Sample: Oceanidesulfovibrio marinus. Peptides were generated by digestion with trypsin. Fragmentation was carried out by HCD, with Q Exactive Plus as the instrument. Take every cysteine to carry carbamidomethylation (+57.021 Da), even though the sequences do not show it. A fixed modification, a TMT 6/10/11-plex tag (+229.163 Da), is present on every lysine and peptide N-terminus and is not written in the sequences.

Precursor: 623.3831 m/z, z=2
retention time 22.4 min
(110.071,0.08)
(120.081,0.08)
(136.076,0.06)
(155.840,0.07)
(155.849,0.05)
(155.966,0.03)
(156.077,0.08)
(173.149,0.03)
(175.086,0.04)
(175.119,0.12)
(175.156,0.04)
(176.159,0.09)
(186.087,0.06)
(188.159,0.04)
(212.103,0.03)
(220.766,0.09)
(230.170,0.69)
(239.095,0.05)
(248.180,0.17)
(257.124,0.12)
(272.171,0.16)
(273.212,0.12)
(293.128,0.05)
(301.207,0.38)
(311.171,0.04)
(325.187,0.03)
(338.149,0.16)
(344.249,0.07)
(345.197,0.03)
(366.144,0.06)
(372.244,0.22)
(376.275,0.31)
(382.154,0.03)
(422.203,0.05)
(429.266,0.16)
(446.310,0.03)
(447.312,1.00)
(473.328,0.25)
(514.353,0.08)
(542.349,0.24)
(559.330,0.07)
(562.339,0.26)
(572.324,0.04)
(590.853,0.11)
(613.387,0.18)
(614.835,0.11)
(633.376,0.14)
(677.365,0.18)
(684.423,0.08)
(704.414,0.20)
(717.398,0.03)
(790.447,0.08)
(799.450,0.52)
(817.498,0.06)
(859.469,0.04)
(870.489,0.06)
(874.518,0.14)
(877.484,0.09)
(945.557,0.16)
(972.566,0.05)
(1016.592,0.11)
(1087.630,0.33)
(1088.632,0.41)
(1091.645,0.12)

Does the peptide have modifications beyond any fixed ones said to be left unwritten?
No, none to report.

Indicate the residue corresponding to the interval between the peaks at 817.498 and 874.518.
The observed gap, 57.020, agrees with the residue mass of glycine (G), 57.021.

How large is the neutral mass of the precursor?
1244.752 Da [(m/z − 1.00728) × 2].

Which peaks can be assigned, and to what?
230.170  intact tag
273.212  a1
301.207  b1
344.249  a2
372.244  b2
376.275  y1
429.266  b3
447.312  y2
514.353  a4
542.349  b4
562.339  y3
613.387  b5
633.376  y4
684.423  b6
704.414  y5
799.450  b7
817.498  y6
870.489  b8
874.518  y7
945.557  y8

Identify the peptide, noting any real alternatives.
AAGLAADAK
ID confidence: high, 99%
Could also be: none in contention